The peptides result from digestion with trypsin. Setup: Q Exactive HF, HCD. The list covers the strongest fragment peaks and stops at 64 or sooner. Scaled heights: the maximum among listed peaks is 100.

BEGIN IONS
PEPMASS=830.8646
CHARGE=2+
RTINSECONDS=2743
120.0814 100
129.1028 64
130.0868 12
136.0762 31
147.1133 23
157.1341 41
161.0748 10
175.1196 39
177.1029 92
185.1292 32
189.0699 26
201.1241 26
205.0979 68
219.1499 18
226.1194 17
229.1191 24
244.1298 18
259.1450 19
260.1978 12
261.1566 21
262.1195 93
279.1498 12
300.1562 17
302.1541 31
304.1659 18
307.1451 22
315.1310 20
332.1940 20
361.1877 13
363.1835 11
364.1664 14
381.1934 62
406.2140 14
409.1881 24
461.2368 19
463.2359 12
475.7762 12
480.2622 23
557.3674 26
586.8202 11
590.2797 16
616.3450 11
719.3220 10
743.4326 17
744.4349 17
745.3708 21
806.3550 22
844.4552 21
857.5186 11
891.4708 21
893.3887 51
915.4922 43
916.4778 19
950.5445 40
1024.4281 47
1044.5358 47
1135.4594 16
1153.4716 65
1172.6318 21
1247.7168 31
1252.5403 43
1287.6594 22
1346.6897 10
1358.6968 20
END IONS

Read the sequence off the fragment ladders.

Charge 2+ and m/z 830.8646 put the neutral mass of the precursor at 1659.715 Da.

In the y series, reading runs from the C-terminus and begins at water plus a proton (19.018):
y1 147.1133: +128.0955 = K
y2 261.1566: +114.0433 = N
y3 332.1940: +71.0374 = A
y4 461.2368: +129.0428 = E
y5 590.2797: +129.0429 = E
y6 719.3220: +129.0423 = E
y7 806.3550: +87.0330 = S
y8 893.3887: +87.0337 = S
y9 1024.4281: +131.0394 = M
y10 1153.4716: +129.0435 = E
y11 1252.5403: +99.0687 = V
From the last y ion to the whole peptide (MH+): 408.18 = a stretch of undetermined residues

b series, N-terminal residue first, counted from a proton (1.007):
b2 205.0979: +204.0906 = tentatively F + G, order unknown
b3 262.1195: +57.0216 = G
b4 409.1881: +147.0686 = F

Combined: <gap 204.0906>GFVEMSSEEEANK. These steps give only the mass of each gap.

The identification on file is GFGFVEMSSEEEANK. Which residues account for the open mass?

- GF: calculated 204.090, observed 204.0906
Its calculated mass is 1659.709 Da, and the precursor gives 1659.715.

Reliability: high, 99%
Peak identities: imm F at 120.0814, y1-H2O at 129.1028, y1-NH3 at 130.0868, y1 at 147.1133, a2 at 177.1029, internal-VE-CO at 201.1241, b2 at 205.0979, internal-VE at 229.1191, y2-NH3 at 244.1298, y2 at 261.1566, b3 at 262.1195, internal-GFV at 304.1659, internal-EAN at 315.1310, y3 at 332.1940, a4 at 381.1934, b4 at 409.1881, y4 at 461.2368, y5 at 590.2797, y6 at 719.3220, y7 at 806.3550, y8 at 893.3887, y9 at 1024.4281, y10-H2O at 1135.4594, y10 at 1153.4716, y11 at 1252.5403